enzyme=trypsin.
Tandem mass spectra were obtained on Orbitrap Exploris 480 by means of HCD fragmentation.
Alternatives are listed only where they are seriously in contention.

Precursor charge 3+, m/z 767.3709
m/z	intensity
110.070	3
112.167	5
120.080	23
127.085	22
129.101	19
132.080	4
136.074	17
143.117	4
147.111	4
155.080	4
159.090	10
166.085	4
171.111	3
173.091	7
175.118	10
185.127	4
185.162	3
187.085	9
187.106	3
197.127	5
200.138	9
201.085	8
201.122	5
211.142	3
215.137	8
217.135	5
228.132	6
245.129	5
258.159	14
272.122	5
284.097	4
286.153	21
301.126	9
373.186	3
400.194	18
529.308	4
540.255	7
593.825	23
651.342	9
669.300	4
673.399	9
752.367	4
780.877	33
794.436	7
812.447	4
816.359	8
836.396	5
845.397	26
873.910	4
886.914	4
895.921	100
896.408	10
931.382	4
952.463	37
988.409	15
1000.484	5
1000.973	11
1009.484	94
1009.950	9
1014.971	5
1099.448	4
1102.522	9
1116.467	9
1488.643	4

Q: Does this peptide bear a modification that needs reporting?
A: No, none.

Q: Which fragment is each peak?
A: 175.118 y(1)+; 540.255 y(4)+; 669.300 y(5)+; 816.359 y(6)+; 931.382 y(7)+; 988.409 y(8)+; 1116.467 y(9)+; 1488.643 y(12)+; 201.085 b(2)+; 272.122 b(3)+; 812.447 b(8)+; 1099.448 y(9)-NH3+; 794.436 b(8)-H2O+; 173.091 a(2)+; 120.080 immonium F; 136.074 immonium Y

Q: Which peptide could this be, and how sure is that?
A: EAALAKVEPFQQGDFEAMYR (99%)

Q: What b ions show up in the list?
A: b2, b3 and b8.

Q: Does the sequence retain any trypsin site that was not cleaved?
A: 1, C-terminal to K6.

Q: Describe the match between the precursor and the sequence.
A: Theoretical m/z = 767.3720, thus error = -1.5 ppm.

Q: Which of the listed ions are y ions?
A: y1, y4, y5, y6, y7, y8, y9 and y12.